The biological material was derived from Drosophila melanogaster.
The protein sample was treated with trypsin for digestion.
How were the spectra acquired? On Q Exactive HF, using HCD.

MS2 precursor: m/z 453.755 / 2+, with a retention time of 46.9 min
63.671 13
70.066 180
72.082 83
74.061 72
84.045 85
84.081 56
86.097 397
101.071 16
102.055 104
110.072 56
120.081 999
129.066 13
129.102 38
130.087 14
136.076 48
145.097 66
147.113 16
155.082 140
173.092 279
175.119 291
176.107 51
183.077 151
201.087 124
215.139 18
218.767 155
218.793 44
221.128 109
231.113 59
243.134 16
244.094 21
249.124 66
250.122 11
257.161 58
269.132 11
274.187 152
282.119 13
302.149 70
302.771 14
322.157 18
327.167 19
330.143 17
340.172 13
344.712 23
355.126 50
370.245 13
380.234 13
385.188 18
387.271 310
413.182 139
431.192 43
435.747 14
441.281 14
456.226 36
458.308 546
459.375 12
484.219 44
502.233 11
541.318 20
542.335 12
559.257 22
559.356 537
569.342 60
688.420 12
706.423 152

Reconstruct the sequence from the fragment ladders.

For precursor m/z 453.755 and charge 2+: neutral mass 905.495 Da.

y series | from C-terminus | start H2O + H+ (19.018):
y1 175.119: +156.101 = R
y2 274.187: +99.068 = V
y3 387.271: +113.084 = L/I
y4 458.308: +71.037 = A
y5 559.356: +101.048 = T
y6 706.423: +147.067 = F
What is left from the last y ion to MH+: 200.08 = a gap that could be A + E

From these steps alone: (200.08 Da)FTALVR. Read L as L or I.

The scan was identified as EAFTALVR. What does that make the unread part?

EA weighs 200.080, for the gap of 200.08.
Calculated mass 905.497 Da; observed 905.495 Da.

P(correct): 0.99
Peak labels: {"175.119": "y1", "274.187": "y2", "387.271": "y3", "458.308": "y4", "559.356": "y5", "706.423": "y6", "201.087": "b2", "257.161": "y2-17", "370.245": "y3-17", "441.281": "y4-17", "542.335": "y5-17", "688.420": "y6-18", "344.712": "y6-18(2+)", "183.077": "b2-18", "330.143": "b3-18", "431.192": "b4-18", "502.233": "b5-18", "102.055": "a1", "173.092": "a2", "221.128": "int(FT-28)", "231.113": "int(FT-18)", "249.124": "int(FT)", "72.082": "V immonium", "74.061": "T immonium", "84.045": "E-18 immonium", "86.097": "L/I immonium", "120.081": "F immonium"}